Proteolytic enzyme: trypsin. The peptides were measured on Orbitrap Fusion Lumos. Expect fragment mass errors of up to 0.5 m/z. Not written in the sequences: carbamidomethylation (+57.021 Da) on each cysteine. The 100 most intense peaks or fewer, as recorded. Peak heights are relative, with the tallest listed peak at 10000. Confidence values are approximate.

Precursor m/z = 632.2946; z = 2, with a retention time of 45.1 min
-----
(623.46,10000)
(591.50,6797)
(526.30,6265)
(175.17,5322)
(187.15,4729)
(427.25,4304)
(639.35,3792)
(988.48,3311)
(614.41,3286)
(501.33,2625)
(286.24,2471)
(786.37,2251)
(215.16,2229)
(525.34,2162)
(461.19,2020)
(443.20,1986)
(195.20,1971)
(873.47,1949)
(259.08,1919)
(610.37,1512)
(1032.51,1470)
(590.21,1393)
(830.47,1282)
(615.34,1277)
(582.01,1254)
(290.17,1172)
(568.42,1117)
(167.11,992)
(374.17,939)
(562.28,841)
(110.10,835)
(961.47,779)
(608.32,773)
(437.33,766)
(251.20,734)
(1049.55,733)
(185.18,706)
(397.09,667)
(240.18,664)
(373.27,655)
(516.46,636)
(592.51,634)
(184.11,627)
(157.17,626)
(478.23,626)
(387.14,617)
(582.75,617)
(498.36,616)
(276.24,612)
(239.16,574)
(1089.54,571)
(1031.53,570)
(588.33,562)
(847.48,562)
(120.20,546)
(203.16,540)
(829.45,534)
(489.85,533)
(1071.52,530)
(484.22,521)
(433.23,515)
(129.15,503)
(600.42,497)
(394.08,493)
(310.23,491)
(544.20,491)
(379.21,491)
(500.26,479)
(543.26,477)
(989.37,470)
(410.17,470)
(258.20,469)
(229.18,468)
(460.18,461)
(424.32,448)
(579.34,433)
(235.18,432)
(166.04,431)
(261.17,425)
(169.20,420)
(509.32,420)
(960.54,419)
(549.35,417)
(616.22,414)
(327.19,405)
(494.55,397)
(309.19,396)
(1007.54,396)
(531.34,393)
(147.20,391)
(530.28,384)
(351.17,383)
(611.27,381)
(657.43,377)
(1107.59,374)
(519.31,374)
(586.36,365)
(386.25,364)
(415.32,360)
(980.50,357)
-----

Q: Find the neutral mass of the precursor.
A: 1262.575 Da, obtained as 2 × (m/z − 1.00728).

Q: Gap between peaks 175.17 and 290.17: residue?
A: The residue mass of aspartate (D) is 115.03, which matches the gap of 115.00.

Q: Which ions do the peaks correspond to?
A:
* 110.10 = imm. H
* 120.20 = imm. F
* 157.17 = y1-H2O
* 175.17 = y1
* 258.20 = b2-H2O
* 259.08 = b2-NH3
* 276.24 = b2
* 290.17 = y2
* 374.17 = b3-NH3
* 410.17 = y3-NH3
* 427.25 = y3
* 460.18 = b4-H2O
* 461.19 = b4-NH3
* 478.23 = b4
* 509.32 = y4-NH3
* 526.30 = y4
* 568.42 = y9^2+
* 623.46 = precursor-H2O^2+
* 639.35 = y5
* 786.37 = y6
* 873.47 = y7
* 988.48 = y8
* 989.37 = y8 13C
* 1071.52 = b9-H2O
* 1089.54 = b9

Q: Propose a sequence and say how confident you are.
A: QM[Oxidation]DSFIVHDR
Assignment confidence: 0.99
Lower-ranked matches: nothing close

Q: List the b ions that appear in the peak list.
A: b2, b4 and b9.